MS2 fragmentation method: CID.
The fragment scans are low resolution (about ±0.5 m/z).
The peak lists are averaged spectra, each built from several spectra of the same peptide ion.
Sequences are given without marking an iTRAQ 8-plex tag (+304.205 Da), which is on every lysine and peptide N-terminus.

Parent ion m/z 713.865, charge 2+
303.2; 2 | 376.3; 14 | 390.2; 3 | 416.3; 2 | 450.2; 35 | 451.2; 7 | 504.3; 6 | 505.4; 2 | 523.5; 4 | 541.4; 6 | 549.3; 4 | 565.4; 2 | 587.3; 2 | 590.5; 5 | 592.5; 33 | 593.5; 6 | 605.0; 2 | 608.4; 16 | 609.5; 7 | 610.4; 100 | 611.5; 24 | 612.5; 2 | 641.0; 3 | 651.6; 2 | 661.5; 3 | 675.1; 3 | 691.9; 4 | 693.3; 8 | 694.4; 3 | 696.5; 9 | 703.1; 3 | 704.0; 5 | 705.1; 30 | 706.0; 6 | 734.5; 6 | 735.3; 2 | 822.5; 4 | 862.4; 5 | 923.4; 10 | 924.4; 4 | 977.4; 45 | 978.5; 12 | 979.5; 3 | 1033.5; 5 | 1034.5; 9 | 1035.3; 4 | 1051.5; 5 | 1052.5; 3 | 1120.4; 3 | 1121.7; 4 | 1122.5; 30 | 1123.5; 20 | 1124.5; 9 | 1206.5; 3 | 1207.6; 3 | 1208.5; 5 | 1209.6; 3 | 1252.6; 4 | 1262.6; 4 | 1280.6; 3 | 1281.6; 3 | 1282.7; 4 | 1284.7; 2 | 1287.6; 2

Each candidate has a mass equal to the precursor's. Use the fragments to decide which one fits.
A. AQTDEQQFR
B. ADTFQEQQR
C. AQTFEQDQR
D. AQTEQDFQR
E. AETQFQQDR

Answer: D
b and y ions matched in the spectrum: 9 for A, 6 for B, 10 for C, 15 for D and 6 for E.

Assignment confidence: confident
Peak annotations: 303.2: y_2, 376.3: b_1, 450.2: y_3, 451.2: y_3 isotope, 504.3: b_2, 505.4: b_2 isotope, 565.4: y_4, 587.3: b_3-H2O, 693.3: y_5, 694.4: y_5 isotope, 705.1: prec-H2O++, 734.5: b_4, 735.3: b_4 isotope, 822.5: y_6, 862.4: b_5, 923.4: y_7, 924.4: y_7 isotope, 977.4: b_6, 978.5: b_6 isotope, 1033.5: y_8-H2O, 1034.5: y_8-NH3, 1035.3: y_8-NH3 isotope, 1051.5: y_8, 1052.5: y_8 isotope, 1252.6: b_8